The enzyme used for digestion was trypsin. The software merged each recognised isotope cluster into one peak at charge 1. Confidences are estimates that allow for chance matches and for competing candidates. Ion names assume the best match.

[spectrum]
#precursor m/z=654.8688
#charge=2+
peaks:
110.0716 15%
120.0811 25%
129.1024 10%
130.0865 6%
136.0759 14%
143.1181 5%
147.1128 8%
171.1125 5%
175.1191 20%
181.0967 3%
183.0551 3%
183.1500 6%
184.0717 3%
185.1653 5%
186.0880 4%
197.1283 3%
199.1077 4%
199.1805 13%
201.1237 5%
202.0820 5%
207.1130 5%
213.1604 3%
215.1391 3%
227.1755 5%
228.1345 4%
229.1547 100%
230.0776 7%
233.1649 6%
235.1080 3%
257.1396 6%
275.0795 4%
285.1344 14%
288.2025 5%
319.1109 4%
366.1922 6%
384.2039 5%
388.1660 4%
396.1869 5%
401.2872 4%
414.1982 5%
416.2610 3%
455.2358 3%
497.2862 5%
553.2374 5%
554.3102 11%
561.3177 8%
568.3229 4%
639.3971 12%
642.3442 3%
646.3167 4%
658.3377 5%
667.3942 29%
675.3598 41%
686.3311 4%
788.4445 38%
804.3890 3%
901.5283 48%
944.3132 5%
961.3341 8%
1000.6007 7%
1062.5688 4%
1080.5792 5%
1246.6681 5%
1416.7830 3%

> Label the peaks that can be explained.
229.1547 is y2 +PL, 642.3442 is y7, 285.1344 is b2 +HF, 384.2039 is b3 +V, 497.2862 is b4 +L, 554.3102 is b5 +G, 667.3942 is b6 +L, 1080.5792 is b11, 366.1922 is b3-H2O, 1062.5688 is b11-H2O, 257.1396 is a2, 639.3971 is a6, 414.1982 is PTGGT internal, 110.0716 is imm(H), 120.0811 is imm(F)

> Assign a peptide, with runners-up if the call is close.
HFVLGLPTGGTPL - almost certain